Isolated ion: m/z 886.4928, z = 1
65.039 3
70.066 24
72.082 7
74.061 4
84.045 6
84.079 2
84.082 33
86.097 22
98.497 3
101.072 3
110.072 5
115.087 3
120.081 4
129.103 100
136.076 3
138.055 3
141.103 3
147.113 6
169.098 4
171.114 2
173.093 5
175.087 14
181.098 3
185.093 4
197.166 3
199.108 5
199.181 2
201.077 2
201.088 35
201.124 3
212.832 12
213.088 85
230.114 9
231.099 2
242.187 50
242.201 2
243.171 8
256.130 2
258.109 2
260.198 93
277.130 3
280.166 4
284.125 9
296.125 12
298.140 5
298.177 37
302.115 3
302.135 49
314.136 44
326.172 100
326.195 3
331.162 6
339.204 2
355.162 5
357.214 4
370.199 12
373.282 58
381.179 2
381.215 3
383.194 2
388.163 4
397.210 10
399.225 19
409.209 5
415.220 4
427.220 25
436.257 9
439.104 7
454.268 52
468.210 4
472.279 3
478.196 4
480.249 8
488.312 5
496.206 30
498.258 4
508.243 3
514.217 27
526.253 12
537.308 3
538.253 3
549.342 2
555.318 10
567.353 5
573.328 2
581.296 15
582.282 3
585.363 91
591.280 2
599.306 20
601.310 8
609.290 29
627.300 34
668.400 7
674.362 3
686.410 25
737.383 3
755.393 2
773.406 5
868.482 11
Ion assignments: 260.198 y2; 373.282 y3; 488.312 y4; 585.363 y5; 686.410 y6; 201.088 b2; 302.135 b3; 514.217 b5; 627.300 b6; 755.393 b7; 242.187 y2-H2O; 567.353 y5-H2O; 668.400 y6-H2O; 381.179 b4-H2O; 496.206 b5-H2O; 609.290 b6-H2O; 737.383 b7-H2O; 173.093 a2; 599.306 a6; 868.482 precursor-H2O; 296.125 int TPD-H2O; 314.136 int TPD; 326.172 int PDI; 357.214 int DIK; 427.220 int TPDI; 454.268 int PDIK; 70.066 imm P; 74.061 imm T; 84.045 imm E-H2O; 84.082 imm K-NH3; 86.097 imm L/I
Candidate: AETPDIKL (99%)
Modifications: none; Molecular formula: C39H67N9O14; Calculated mass: 885.4807 Da; Bond coverage: 6 of 7; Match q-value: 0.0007; From protein: Small ribosomal subunit protein uS7 (RPS5, P46782); Location: 12-19; Organism: Homo sapiens; Measured neutral mass: 885.486 Da

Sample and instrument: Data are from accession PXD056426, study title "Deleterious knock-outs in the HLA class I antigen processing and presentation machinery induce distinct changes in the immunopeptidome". The sample was taken from Homo sapiens. Conditions of this sample: strain: HAP1; material: cultured cells; extract: HLA class I immunopeptides (W6/32 immunoprecipitation). Digestion enzyme: none used. The peptide ions were fragmented by HCD; the mass spectrometer was Q Exactive HF.